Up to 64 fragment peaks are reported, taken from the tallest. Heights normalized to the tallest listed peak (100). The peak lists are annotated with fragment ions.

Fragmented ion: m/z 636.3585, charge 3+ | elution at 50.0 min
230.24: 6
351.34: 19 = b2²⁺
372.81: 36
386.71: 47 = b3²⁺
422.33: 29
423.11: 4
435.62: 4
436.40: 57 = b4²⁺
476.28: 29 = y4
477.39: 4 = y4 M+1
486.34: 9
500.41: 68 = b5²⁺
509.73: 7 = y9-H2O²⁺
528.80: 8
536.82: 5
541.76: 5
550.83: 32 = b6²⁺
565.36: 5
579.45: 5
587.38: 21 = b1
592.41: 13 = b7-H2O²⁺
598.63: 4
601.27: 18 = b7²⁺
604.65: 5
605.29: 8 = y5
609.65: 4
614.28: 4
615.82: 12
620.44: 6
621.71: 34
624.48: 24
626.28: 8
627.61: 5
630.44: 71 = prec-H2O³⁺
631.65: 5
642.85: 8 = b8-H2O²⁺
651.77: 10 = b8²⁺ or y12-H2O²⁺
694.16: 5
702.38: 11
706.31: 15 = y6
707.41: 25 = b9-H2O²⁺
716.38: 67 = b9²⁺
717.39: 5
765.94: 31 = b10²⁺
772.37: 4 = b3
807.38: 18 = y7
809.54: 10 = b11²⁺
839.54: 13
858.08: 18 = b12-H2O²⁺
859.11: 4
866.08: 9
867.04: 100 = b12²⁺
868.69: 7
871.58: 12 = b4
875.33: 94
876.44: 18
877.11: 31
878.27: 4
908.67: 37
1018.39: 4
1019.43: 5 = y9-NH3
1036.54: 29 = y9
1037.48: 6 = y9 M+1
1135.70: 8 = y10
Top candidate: [+229.1629]-K[+229.1629]NAVQTTTEVSDR 0.99
Elemental formula: C74[13C]8H141N21[15N]2O28
Monoisotopic mass: 1906.0525 Da
Bonds covered: 12 of 12
Organism: Paratrimastix pyriformis
Stretches of unproven order: none

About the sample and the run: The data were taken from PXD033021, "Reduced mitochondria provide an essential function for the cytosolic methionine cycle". Taxonomy: Paratrimastix pyriformis. Sample conditions: material: cells; tmt channels: differential centrifugation subcellular fractions (LOPIT). The digesting enzyme was trypsin. The spectra come from Orbitrap Fusion, and fragmentation was by CID. Fragments were measured at unit resolution, so match them within 0.5 m/z.